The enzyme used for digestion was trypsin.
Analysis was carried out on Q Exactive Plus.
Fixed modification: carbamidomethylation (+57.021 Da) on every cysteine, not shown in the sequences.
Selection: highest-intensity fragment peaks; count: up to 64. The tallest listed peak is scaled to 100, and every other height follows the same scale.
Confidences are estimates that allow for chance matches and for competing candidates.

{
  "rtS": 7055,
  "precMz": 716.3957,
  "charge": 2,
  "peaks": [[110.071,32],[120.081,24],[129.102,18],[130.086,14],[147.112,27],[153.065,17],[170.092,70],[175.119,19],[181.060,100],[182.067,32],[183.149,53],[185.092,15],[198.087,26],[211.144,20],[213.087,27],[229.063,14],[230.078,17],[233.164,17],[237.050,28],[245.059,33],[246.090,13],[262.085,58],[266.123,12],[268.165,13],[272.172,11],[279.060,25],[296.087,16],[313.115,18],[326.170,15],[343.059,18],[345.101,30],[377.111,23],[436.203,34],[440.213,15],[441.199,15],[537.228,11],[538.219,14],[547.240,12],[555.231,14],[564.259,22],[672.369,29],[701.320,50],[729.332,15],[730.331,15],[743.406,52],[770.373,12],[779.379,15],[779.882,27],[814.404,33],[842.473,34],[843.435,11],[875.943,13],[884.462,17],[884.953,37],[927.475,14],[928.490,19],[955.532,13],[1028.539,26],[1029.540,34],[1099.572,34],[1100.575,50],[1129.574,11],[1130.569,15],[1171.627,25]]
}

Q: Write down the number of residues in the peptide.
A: 13 residues long.

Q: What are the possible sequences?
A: LFSELVAGETLPR
Confidence in the match: 0.99

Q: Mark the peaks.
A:
mz,ion
743.406,y_7
842.473,y_8
672.369,y_6
1171.627,y_11
120.081,immonium F
175.119,y_1
233.164,a_2
272.172,y_2

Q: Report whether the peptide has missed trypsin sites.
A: No site was missed.

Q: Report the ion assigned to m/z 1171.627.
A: It is y_11 at m/z 1171.627: the last 11 residues (SELVAGETLPR), charge 1+.

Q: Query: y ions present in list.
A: y1, y2, y6, y7, y8 and y11.